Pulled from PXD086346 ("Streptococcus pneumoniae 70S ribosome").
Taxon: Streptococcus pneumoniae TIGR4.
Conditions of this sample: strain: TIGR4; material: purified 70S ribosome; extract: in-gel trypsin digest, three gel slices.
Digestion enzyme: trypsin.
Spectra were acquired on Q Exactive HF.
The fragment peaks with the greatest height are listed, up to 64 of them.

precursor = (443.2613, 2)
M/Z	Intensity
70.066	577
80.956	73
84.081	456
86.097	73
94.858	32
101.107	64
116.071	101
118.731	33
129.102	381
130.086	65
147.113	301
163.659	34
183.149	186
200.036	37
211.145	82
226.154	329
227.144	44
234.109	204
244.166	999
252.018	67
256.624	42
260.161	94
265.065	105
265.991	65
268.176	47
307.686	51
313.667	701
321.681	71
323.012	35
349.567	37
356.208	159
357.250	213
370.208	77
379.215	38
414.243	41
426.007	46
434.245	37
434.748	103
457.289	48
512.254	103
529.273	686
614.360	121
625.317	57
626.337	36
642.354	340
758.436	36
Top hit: KREDLPK - 0.99
Mods: none; Calculated mass: 884.5080 Da; Error: +0.1 ppm; Bond coverage: 5 of 6; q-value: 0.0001; Precursor neutral mass: 884.508 Da; Residues whose order the peaks leave open: R2-E3
Fragment ions:
147.11	y1
244.17	y2
357.25	y3
379.22	y6^2+
414.24	b3
529.27	b4
642.35	b5
321.68	b5^2+
370.21	b6^2+
129.10	y1-H2O
130.09	y1-NH3
226.15	y2-H2O
268.18	b2-NH3
512.25	b4-NH3
256.62	b4-NH3^2+
101.11	a1
614.36	a5
434.75	precursor-NH3^2+
183.15	int LP-CO
211.15	int LP
70.07	immonium P
84.08	immonium K-NH3
86.10	immonium L/I